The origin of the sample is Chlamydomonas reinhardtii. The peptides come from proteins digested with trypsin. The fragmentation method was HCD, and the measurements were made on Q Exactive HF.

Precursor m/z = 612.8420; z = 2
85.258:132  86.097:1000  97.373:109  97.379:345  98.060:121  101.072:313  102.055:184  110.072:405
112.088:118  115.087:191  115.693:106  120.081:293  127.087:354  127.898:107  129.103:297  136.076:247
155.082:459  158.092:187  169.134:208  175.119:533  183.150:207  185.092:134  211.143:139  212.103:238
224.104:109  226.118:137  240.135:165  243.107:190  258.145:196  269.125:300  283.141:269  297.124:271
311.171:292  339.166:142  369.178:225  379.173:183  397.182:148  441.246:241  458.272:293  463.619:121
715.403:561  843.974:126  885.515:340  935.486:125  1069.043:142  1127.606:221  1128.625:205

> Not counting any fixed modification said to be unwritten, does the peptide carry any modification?
None to report.

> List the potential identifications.
PGGGAGIGSIPVSR, probability 0.99

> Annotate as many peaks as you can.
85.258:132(?)  86.097:1000(L/I immonium)  97.373:109(?)  97.379:345(?)  98.060:121(?)  101.072:313(?)  102.055:184(?)  110.072:405(?)
112.088:118(R-17 immonium)  115.087:191(?)  115.693:106(?)  120.081:293(?)  127.087:354(a2)  127.898:107(?)  129.103:297(?)  136.076:247(?)
155.082:459(b2)  158.092:187(y1-17)  169.134:208(?)  175.119:533(y1)  183.150:207(internal IP-28)  185.092:134(?)  211.143:139(internal IP)  212.103:238(b3)
224.104:109(?)  226.118:137(?)  240.135:165(internal IGS-18)  243.107:190(internal GGGA)  258.145:196(internal IGS)  269.125:300(b4)  283.141:269(?)  297.124:271(?)
311.171:292(?)  339.166:142(?)  369.178:225(?)  379.173:183(b6-18)  397.182:148(b6)  441.246:241(y4-17)  458.272:293(y4)  463.619:121(?)
715.403:561(y7)  843.974:126(?)  885.515:340(y9)  935.486:125(?)  1069.043:142(?)  1127.606:221(?)  1128.625:205(?)

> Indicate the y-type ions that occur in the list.
y1, y4, y7 and y9.

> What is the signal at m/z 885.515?
m/z 885.515 is due to y9, that is, the last 9 residues (GIGSIPVSR), charge 1+.

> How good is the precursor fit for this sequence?
Taking 612.8384 as the calculated m/z, the error equals +5.9 ppm.